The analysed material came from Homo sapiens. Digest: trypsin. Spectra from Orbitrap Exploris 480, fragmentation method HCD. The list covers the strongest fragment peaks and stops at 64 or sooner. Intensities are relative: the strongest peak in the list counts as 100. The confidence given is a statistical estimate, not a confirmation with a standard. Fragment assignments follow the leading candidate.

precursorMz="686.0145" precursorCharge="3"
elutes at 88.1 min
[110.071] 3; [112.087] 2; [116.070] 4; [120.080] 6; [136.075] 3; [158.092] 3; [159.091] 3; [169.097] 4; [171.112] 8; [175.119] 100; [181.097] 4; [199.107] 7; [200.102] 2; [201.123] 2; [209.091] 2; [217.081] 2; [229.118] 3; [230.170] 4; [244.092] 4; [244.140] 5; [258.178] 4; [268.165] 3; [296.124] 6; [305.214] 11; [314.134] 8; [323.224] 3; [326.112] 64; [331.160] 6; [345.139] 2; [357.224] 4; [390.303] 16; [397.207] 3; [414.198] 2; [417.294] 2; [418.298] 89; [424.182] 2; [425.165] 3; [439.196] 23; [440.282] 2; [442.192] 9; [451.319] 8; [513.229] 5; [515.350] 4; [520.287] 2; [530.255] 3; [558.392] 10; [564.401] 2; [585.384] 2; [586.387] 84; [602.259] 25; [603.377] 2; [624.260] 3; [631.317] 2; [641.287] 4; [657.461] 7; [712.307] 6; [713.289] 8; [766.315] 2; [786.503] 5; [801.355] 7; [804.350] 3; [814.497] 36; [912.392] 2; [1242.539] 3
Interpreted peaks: 175.119 = y1, 326.112 = y2, 439.196 = y3, 602.259 = y4, 801.355 = y6, 1242.539 = y10, 418.298 = b1, 515.350 = b2, 586.387 = b3, 814.497 = b5, 158.092 = y1-17, 713.289 = y5-17, 912.392 = y7-17, 390.303 = a1, 558.392 = a3, 786.503 = a5, 169.097 = PA internal, 171.112 = AV internal, 181.097 = PT-18 internal, 199.107 = PT internal, 200.102 = QA internal, 201.123 = VE-28 internal, 217.081 = TD internal, 229.118 = VE internal, 244.092 = DQ internal, 268.165 = PAV internal, 296.124 = PTD-18 internal, 314.134 = PTD internal, 345.139 = TDQ internal, 397.207 = PAVE internal, 442.192 = PTDQ internal, 513.229 = PTDQA internal, 641.287 = PTDQAQ internal, 112.087 = immonium R-17, 136.075 = immonium Y, 305.214 = tag ion
Best candidate: [TMTpro]-LPAVEPTDQAQYLC[Trioxidation]R, highly likely, 90%
Modifications: a TMTpro tag on the N-terminus and trioxidation on C14 | Chemical formula: C82[13C]7H143N21[15N]2O30S | Monoisotopic mass: 2055.0267 Da | Mass error: -2.5 ppm | Matched intensity: 85% | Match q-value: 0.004 | Protein match: Basement membrane-specific heparan sulfate proteoglycan core protein (HSPG2, P98160) | Residues: 1920-1934 | Observed mass: 2055.022 Da